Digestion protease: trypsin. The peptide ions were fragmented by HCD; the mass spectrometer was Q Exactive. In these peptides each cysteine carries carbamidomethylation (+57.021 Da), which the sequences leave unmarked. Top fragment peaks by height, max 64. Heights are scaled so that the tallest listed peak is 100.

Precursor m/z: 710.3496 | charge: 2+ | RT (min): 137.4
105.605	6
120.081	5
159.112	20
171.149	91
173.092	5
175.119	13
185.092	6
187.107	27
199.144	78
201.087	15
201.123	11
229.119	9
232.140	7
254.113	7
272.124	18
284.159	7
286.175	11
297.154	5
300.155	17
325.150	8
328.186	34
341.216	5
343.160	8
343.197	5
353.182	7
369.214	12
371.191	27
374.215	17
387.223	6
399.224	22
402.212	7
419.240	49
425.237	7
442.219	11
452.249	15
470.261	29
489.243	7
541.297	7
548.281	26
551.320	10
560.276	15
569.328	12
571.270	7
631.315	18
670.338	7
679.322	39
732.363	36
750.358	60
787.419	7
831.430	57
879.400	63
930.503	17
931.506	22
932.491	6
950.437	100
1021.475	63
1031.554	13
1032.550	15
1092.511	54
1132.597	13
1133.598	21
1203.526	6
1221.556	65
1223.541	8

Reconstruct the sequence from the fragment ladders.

Precursor: m/z 710.3496; charge: 2+; neutral mass: 1418.685 Da.

y ions: C-terminus first, starting mass water plus a proton (19.018):
y1 175.119: +156.101 = R
y3 419.240: +244.121 = a gap, perhaps F + P, or L/I + M
y4 548.281: +129.041 = E
y5 679.322: +131.041 = M
y6 750.358: +71.036 = A
y7 879.400: +129.042 = E
y8 950.437: +71.037 = A
y9 1021.475: +71.038 = A
y10 1092.511: +71.036 = A
y11 1221.556: +129.045 = E
Going from the last y ion to the whole peptide (MH+): 198.14 = maybe V + V

The b ladder begins at 1.007 (a proton) and is read from the N-terminus:
b2 199.144: +198.137 = maybe V + V
b3 328.186: +129.042 = E
b4 399.224: +71.038 = A
b5 470.261: +71.037 = A
b6 541.297: +71.036 = A
b7 670.338: +129.041 = E

Reading, N- to C-terminus: [198.137]EAAAEAME[244.121]R (unresolved stretches are given as masses).

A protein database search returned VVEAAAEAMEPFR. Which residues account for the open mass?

VV weighs 198.137, for the gap of 198.137.
PF weighs 244.121, for the gap of 244.121.
Peptide mass: 1418.686 Da (calculated).

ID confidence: firm
Peak annotations:
120.081 F immonium
171.149 a_2
173.092 int EA-CO
175.119 y_1
199.144 b_2
201.087 int EA
201.123 int VE-CO
229.119 int VE
254.113 int EAA-H2O
272.124 int EAA
300.155 int VEA
328.186 b_3
343.160 int EAAA
371.191 int VEAA
399.224 b_4
402.212 y_3-NH3
419.240 y_3
452.249 b_5-H2O
470.261 b_5
541.297 b_6
548.281 y_4
670.338 b_7
679.322 y_5
750.358 y_6
879.400 y_7
950.437 y_8
1021.475 y_9
1092.511 y_10
1221.556 y_11